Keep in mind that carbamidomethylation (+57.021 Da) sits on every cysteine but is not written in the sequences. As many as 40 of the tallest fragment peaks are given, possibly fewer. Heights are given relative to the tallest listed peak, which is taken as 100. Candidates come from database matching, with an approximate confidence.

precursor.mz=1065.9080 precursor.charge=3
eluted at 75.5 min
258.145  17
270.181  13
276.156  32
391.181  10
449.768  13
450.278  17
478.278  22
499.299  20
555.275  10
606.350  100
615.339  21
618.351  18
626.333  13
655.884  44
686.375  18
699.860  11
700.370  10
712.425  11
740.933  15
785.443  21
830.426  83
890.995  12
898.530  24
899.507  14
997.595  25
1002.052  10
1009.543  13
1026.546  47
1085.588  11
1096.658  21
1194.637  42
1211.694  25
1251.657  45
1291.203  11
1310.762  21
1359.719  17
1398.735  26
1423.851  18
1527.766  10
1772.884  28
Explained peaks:
y2-H2O	258.145
b3	270.181
y2	276.156
y3	391.181
b9++	449.768
b5	478.278
b10++	499.299
int PDKVD	555.275
b12++	606.350
b6	615.339
y5	618.351
y12++	626.333
b13++	655.884
b7	686.375
y13++	699.860
b14++	712.425
b15++	740.933
b8	785.443
y7	830.426
b9	898.530
b18++	899.507
b10	997.595
y9	1026.546
b22++	1085.588
b11	1096.658
y11	1194.637
b12	1211.694
y12	1251.657
y25++	1291.203
b13	1310.762
y26++	1359.719
y13	1398.735
b14	1423.851
y14	1527.766
y17	1772.884
Best match: AVVAHHAVLVVDVLGTSEFGPAPVPDKVDEK (confidence 0.99)
Mass error: +1.4 ppm | Cleavages seen: 21 of 30 | Source protein: Biosynthetic arginine decarboxylase (speA, Q1D8R4) | Species: Myxococcus xanthus | Residues whose order the peaks leave open: A1-V3, A4-H5, T16-S17, P21-A22, P23-V24, P25-D26, K27-V28, E30-K31

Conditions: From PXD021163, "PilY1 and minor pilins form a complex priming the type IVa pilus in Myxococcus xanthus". Taxonomy: Myxococcus xanthus DK 1622. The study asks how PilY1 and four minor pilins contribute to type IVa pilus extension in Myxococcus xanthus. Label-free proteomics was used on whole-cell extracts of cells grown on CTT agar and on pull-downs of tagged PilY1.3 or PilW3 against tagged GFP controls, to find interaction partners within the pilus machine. Conditions of this sample: strain: DK1622 derivative. The peptides result from digestion with trypsin. Spectra from Q Exactive.